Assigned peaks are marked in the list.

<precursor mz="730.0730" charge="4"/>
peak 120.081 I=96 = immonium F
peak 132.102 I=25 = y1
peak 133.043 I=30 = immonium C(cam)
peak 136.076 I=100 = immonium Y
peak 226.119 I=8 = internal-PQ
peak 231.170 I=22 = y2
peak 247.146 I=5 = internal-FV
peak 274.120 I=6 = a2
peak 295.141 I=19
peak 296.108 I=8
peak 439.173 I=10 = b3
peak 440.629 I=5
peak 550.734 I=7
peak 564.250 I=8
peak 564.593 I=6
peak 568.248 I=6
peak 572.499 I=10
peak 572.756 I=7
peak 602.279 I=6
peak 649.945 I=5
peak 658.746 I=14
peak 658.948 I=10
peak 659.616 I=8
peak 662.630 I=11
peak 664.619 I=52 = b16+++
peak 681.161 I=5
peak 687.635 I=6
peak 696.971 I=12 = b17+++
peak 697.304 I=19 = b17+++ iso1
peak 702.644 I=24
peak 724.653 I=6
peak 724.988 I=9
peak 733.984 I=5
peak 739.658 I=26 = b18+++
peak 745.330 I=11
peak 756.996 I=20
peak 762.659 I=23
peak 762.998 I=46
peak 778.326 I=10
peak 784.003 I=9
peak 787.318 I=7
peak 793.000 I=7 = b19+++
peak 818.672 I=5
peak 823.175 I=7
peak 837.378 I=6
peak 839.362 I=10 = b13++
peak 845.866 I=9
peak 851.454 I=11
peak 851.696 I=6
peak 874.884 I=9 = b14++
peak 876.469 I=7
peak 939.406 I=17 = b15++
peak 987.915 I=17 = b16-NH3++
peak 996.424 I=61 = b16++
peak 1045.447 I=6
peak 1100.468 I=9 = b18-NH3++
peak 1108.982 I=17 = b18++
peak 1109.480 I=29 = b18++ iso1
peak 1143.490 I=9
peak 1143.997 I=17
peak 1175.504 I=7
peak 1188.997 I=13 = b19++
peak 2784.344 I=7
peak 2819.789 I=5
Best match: DWHTNEDTWQRHAAENPQC(+57.02)YFVL [90%]
Mods: carbamidomethylation on C19
Molecular formula: C129H177N37O40S
Intensity explained: 59%
Bonds covered: 10 of 22
Cleavage: one end was not made by the enzyme
Order taken from the database: D1-H3, T4-A13, Y20-F21

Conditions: The proteins had been digested by Asp-N. Recorded with HCD fragmentation (instrument: Orbitrap Exploris 480).